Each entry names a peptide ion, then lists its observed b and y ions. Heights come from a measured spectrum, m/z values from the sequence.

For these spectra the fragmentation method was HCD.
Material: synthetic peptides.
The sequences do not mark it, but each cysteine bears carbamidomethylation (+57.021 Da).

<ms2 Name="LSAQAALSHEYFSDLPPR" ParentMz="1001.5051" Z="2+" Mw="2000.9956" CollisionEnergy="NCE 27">
<peaks>
  <p Mz="175.1190" height="1316" assignment="y1"/>
  <p Mz="272.1717" height="1482" assignment="y2"/>
  <p Mz="369.2245" height="5796" assignment="y3"/>
  <p Mz="471.2562" height="1818" assignment="b5"/>
  <p Mz="482.3085" height="10000" assignment="y4"/>
  <p Mz="542.2933" height="2356" assignment="b6"/>
  <p Mz="655.3774" height="1299" assignment="b7"/>
  <p Mz="684.3675" height="1832" assignment="y6"/>
  <p Mz="801.8992" height="1897" assignment="y14²⁺"/>
  <p Mz="831.4359" height="1702" assignment="y7"/>
  <p Mz="944.9630" height="1377" assignment="y17²⁺"/>
  <p Mz="994.4993" height="2554" assignment="y8"/>
  <p Mz="1123.5419" height="3613" assignment="y9"/>
  <p Mz="1260.6007" height="4919" assignment="y10"/>
  <p Mz="1347.6328" height="7651" assignment="y11"/>
  <p Mz="1460.7168" height="4199" assignment="y12"/>
  <p Mz="1520.7015" height="1936" assignment="b14"/>
  <p Mz="1531.7540" height="2186" assignment="y13"/>
  <p Mz="1602.7911" height="2472" assignment="y14"/>
  <p Mz="1633.7856" height="2651" assignment="b15"/>
</peaks>
</ms2>

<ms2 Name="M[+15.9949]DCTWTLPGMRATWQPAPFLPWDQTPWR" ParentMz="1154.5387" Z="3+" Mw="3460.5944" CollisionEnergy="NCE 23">
<peaks>
  <p Mz="175.1190" height="952" assignment="y1"/>
  <p Mz="263.0696" height="981" assignment="b2"/>
  <p Mz="423.1003" height="1130" assignment="b3"/>
  <p Mz="458.2510" height="821" assignment="y3"/>
  <p Mz="524.1479" height="1710" assignment="b4"/>
  <p Mz="543.2618" height="1708" assignment="y8²⁺"/>
  <p Mz="687.3573" height="1481" assignment="y5"/>
  <p Mz="721.8644" height="5703" assignment="y11²⁺"/>
  <p Mz="805.9094" height="5425" assignment="y13²⁺"/>
  <p Mz="811.2750" height="1473" assignment="b6"/>
  <p Mz="869.9387" height="1580" assignment="y14²⁺"/>
  <p Mz="924.3590" height="2317" assignment="b7"/>
  <p Mz="926.4024" height="2839" assignment="b15²⁺"/>
  <p Mz="988.4636" height="981" assignment="y7"/>
  <p Mz="1010.4473" height="3611" assignment="b17²⁺"/>
  <p Mz="1085.5164" height="10000" assignment="y8"/>
  <p Mz="1127.0713" height="1700" assignment="y18²⁺"/>
  <p Mz="1189.0499" height="1099" assignment="b20²⁺"/>
  <p Mz="1269.6287" height="9917" assignment="y21²⁺"/>
  <p Mz="1326.1707" height="1976" assignment="y22²⁺"/>
  <p Mz="1376.6945" height="2386" assignment="y23²⁺"/>
  <p Mz="1442.7216" height="7456" assignment="y11"/>
  <p Mz="1469.7341" height="1368" assignment="y24²⁺"/>
  <p Mz="1610.8114" height="3687" assignment="y13"/>
</peaks>
</ms2>

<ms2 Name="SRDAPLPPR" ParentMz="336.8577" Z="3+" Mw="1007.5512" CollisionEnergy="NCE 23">
<peaks>
  <p Mz="175.1190" height="3040" assignment="y1"/>
  <p Mz="185.1159" height="1254" assignment="y3²⁺"/>
  <p Mz="264.1323" height="5737" assignment="b5²⁺"/>
  <p Mz="272.1717" height="1381" assignment="y2"/>
  <p Mz="320.6743" height="718" assignment="b6²⁺"/>
  <p Mz="359.1674" height="503" assignment="b3"/>
  <p Mz="369.2245" height="10000" assignment="y3"/>
  <p Mz="430.2045" height="7681" assignment="b4"/>
  <p Mz="482.3085" height="414" assignment="y4"/>
  <p Mz="527.2573" height="555" assignment="b5"/>
  <p Mz="640.3413" height="1284" assignment="b6"/>
</peaks>
</ms2>

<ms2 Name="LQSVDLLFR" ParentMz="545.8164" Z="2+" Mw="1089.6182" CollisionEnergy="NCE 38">
<peaks>
  <p Mz="175.1190" height="3809" assignment="y1"/>
  <p Mz="242.1499" height="3457" assignment="b2"/>
  <p Mz="322.1874" height="1260" assignment="y2"/>
  <p Mz="329.1819" height="606" assignment="b3"/>
  <p Mz="435.2714" height="936" assignment="y3"/>
  <p Mz="548.3555" height="4011" assignment="y4"/>
  <p Mz="663.3824" height="2913" assignment="y5"/>
  <p Mz="762.4509" height="1351" assignment="y6"/>
  <p Mz="849.4828" height="10000" assignment="y7"/>
  <p Mz="977.5414" height="520" assignment="y8"/>
</peaks>
</ms2>

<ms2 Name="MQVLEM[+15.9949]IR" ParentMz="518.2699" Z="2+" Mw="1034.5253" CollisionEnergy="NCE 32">
<peaks>
  <p Mz="175.1190" height="1147" assignment="y1"/>
  <p Mz="260.1064" height="10000" assignment="b2"/>
  <p Mz="288.2030" height="501" assignment="y2"/>
  <p Mz="339.1862" height="535" assignment="y5²⁺"/>
  <p Mz="359.1747" height="1781" assignment="b3"/>
  <p Mz="388.7204" height="47" assignment="y6²⁺"/>
  <p Mz="435.2384" height="1004" assignment="y3"/>
  <p Mz="452.7497" height="81" assignment="y7²⁺"/>
  <p Mz="472.2588" height="75" assignment="b4"/>
  <p Mz="564.2810" height="2639" assignment="y4"/>
  <p Mz="677.3651" height="6187" assignment="y5"/>
  <p Mz="776.4335" height="8862" assignment="y6"/>
  <p Mz="904.4921" height="992" assignment="y7"/>
</peaks>
</ms2>

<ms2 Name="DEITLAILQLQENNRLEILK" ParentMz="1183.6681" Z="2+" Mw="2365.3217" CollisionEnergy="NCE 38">
<peaks>
  <p Mz="245.0768" height="10000" assignment="b2"/>
  <p Mz="358.1609" height="4890" assignment="b3"/>
  <p Mz="459.2086" height="6523" assignment="b4"/>
  <p Mz="572.2926" height="2808" assignment="b5"/>
  <p Mz="643.3297" height="7568" assignment="b6"/>
  <p Mz="756.4138" height="1121" assignment="b7"/>
  <p Mz="771.5087" height="644" assignment="y6"/>
  <p Mz="885.5516" height="1332" assignment="y7"/>
  <p Mz="999.5945" height="2605" assignment="y8"/>
  <p Mz="1128.6372" height="3411" assignment="y9"/>
  <p Mz="1238.6991" height="693" assignment="b11"/>
  <p Mz="1256.6957" height="5713" assignment="y10"/>
  <p Mz="1369.7798" height="6597" assignment="y11"/>
  <p Mz="1497.8384" height="6294" assignment="y12"/>
  <p Mz="1610.9225" height="6562" assignment="y13"/>
  <p Mz="1724.0065" height="2288" assignment="y14"/>
  <p Mz="1795.0436" height="2195" assignment="y15"/>
</peaks>
</ms2>

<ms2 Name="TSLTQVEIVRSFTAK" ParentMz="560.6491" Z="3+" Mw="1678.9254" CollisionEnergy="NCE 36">
<peaks>
  <p Mz="147.1128" height="5996" assignment="y1"/>
  <p Mz="189.0870" height="7505" assignment="b2"/>
  <p Mz="218.1499" height="3845" assignment="y2"/>
  <p Mz="302.1711" height="1167" assignment="b3"/>
  <p Mz="319.1976" height="2086" assignment="y3"/>
  <p Mz="355.2032" height="226" assignment="y6²⁺"/>
  <p Mz="403.2187" height="269" assignment="b4"/>
  <p Mz="461.2794" height="1952" assignment="y8²⁺"/>
  <p Mz="466.2660" height="404" assignment="y4"/>
  <p Mz="525.8007" height="1942" assignment="y9²⁺"/>
  <p Mz="553.2980" height="2539" assignment="y5"/>
  <p Mz="564.3246" height="265" assignment="b10²⁺"/>
  <p Mz="575.3350" height="5435" assignment="y10²⁺"/>
  <p Mz="639.3643" height="3320" assignment="y11²⁺"/>
  <p Mz="681.3748" height="1238" assignment="b12²⁺"/>
  <p Mz="689.8881" height="9883" assignment="y12²⁺"/>
  <p Mz="709.3992" height="3223" assignment="y6"/>
  <p Mz="746.4301" height="2632" assignment="y13²⁺"/>
  <p Mz="789.9461" height="1554" assignment="y14²⁺"/>
  <p Mz="808.4676" height="4387" assignment="y7"/>
  <p Mz="921.5516" height="6479" assignment="y8"/>
  <p Mz="1050.5942" height="10000" assignment="y9"/>
  <p Mz="1149.6626" height="7686" assignment="y10"/>
  <p Mz="1277.7212" height="1190" assignment="y11"/>
</peaks>
</ms2>